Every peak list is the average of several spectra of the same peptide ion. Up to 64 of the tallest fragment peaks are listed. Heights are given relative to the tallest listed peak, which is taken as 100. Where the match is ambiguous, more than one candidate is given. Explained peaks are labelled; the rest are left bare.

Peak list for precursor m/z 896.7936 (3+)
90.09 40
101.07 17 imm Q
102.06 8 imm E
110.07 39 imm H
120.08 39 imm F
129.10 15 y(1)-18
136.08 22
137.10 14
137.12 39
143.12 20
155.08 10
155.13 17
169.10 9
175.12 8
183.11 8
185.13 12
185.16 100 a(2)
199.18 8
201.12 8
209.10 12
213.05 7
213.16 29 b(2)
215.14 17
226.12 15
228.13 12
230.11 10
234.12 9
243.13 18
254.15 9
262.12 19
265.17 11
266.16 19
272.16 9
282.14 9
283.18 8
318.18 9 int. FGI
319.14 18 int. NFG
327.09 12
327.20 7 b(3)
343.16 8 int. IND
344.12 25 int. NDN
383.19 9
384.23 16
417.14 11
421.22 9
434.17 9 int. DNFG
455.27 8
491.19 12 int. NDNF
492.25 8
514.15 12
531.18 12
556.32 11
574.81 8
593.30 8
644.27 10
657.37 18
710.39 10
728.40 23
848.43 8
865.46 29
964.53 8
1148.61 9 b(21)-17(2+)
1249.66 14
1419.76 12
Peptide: VINDNFGIIEGLM[Carbamidomethyl]T[Carbamidomethyl]TVHATTATQK [40%]; alternatively VINDNFGIIEGLMT[Carbamidomethyl]TVH[Carbamidomethyl]ATTATQK [15%]; alternatively none of these [45%]
These differ only in where the modification sits.

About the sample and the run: The origin of the sample is Escherichia coli. Peptide fragmentation: HCD.